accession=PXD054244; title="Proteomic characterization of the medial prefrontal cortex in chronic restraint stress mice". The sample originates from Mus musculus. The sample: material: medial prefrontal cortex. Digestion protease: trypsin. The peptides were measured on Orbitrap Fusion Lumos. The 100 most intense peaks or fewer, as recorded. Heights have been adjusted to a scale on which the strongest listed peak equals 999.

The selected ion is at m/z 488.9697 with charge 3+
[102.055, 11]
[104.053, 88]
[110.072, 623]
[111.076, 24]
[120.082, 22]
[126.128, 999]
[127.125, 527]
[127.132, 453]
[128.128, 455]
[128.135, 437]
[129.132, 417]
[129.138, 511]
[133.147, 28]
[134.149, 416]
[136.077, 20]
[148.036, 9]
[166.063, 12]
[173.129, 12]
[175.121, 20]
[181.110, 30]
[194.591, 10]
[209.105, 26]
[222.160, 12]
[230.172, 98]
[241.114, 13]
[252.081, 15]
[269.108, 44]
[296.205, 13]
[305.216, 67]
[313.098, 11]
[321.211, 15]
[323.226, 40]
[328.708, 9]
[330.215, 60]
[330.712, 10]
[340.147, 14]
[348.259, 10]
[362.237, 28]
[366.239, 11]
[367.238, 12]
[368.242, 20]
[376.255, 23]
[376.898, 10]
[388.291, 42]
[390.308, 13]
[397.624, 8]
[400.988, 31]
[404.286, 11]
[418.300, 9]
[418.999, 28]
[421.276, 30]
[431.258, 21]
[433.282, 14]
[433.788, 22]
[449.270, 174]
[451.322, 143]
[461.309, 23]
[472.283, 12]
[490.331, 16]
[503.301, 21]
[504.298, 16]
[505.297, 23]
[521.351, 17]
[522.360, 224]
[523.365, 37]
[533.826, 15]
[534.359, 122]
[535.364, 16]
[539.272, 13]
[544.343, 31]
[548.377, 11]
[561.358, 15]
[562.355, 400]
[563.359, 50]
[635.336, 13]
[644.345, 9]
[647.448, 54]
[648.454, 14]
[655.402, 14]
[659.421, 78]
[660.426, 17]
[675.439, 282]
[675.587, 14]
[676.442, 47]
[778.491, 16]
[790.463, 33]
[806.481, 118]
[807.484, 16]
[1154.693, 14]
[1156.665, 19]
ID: [TMTpro]-GSLIMHAK[TMTpro] - 99%
PTMs: a TMTpro tag on the N-terminus and a TMTpro tag on K8
Formula: C53[13C]14H115N13[15N]4O16S
Calculated mass: 1463.8780 Da
Precursor error: +6.4 ppm
Matched intensity: 89%
Backbone bonds with an ion: 7 of 7
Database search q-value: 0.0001
Protein match: Protein-tyrosine kinase 2-beta (Ptk2b, Q9QVP9)
Neutral mass: 1463.887 Da
Order not shown by the fragments: none
Peaks accounted for:
ion	m/z
y1	451.322
y2	522.360
y3	659.421
y3++	330.215
y4	790.463
b1	362.237
b2	449.270
b3	562.355
b4	675.439
b5	806.481
b2-H2O	431.258
b3-H2O	544.343
a2	421.276
a3	534.359
a4	647.448
a5	778.491
internal HA-CO	181.110
internal HA	209.105
internal MH-CO	241.114
internal MH	269.108
internal MHA	340.147
M immonium	104.053
H immonium	110.072
intact tag	305.216
reporter ion	126.128
reporter ion	127.125
reporter ion	127.132
reporter ion	128.128
reporter ion	128.135
reporter ion	129.132
reporter ion	129.138
reporter ion	133.147
reporter ion	134.149
H immonium M+1	111.076
y2 M+1	523.365
a3 M+1	535.364
b3 M+1	563.359
a4 M+1	648.454
y3 M+1	660.426
b4 M+1	676.442
b5 M+1	807.484